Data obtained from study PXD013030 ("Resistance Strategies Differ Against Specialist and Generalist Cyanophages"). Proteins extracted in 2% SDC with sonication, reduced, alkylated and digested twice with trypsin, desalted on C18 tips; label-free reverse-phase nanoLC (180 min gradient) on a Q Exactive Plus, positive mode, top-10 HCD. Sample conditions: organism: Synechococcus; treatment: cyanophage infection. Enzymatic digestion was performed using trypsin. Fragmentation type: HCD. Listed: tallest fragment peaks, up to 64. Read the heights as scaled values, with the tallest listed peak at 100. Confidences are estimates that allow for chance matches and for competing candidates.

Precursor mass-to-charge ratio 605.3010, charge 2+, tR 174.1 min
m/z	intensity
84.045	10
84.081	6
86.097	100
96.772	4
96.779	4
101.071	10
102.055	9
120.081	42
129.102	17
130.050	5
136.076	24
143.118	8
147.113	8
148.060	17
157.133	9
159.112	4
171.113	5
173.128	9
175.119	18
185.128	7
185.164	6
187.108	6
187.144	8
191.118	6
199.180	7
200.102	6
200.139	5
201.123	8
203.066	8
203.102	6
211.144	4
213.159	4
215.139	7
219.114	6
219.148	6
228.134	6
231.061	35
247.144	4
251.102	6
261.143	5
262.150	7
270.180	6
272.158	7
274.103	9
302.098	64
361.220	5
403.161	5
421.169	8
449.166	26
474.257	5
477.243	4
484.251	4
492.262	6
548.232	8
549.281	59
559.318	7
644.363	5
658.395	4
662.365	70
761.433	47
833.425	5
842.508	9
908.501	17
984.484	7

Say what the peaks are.
86.097 imm L/I, 662.365 y6, 302.098 b3, 549.281 y5, 761.433 y7, 120.081 imm F, 231.061 b2, 449.166 b4, 175.119 y1, 908.501 y8, 274.103 a3, 203.066 a2, 548.232 b5, 421.169 a4, 143.118 int LG-CO, 262.150 y2, 270.180 int VLG, 187.108 int VS, 492.262 y4, 219.148 int FV-CO, 185.164 int VL-CO, 219.114 int AF, 191.118 int AF-CO, 171.113 int LG, 361.220 y3, 159.112 int VS-CO, 213.159 int VL, 247.144 int FV

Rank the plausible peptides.
DDAFVLGMVSR
Estimated confidence: firm

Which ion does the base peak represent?
The ion observed at m/z 86.097 is imm L/I. It represents the immonium ion of leucine or isoleucine.

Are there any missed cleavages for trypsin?
No site was missed.

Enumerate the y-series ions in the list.
y1, y2, y3, y4, y5, y6, y7 and y8.

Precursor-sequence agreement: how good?
The m/z should be 605.3003 in theory, so the error is +1.2 ppm.